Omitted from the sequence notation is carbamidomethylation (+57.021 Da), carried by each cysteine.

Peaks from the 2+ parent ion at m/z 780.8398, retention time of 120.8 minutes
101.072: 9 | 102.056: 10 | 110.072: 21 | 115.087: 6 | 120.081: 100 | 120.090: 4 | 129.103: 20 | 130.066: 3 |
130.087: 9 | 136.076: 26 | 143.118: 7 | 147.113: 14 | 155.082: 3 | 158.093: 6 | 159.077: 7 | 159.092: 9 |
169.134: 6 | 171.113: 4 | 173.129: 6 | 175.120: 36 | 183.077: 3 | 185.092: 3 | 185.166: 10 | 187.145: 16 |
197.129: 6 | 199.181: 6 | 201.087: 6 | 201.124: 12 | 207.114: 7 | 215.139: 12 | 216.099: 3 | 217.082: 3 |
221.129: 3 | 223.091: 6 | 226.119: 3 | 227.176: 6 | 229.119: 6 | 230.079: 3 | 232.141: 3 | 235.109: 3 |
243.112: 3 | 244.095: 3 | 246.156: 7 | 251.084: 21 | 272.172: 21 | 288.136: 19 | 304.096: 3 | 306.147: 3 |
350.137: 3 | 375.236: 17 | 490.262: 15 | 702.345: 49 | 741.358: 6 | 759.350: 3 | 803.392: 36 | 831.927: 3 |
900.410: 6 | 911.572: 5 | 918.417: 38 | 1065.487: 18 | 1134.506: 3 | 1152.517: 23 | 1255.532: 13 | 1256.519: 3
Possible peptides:
- TFCSFDTPDDSIR | 99%
PTMs: only the fixed ones
Chemical formula: C66H97N17O25S
Precursor mass error: +5.7 ppm
Intensity explained: 51%
Protein's organism: Homo sapiens
Annotated peaks: 120.081 is immonium F; 158.093 is y1-NH3; 173.129 is int. SI-CO; 175.120 is y1; 201.124 is int. SI; 207.114 is int. SF-CO; 217.082 is int. DT; 221.129 is a2; 235.109 is int. SF; 350.137 is int. SFD; 375.236 is y3; 490.262 is y4; 702.345 is y6; 803.392 is y7; 900.410 is y8-H2O; 918.417 is y8; 1065.487 is y9; 1134.506 is y10-H2O; 1152.517 is y10

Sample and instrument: Source species: Homo sapiens. Experimental condition: method: Q Exactive, LC-MS/MS. For these spectra the fragmentation method was HCD.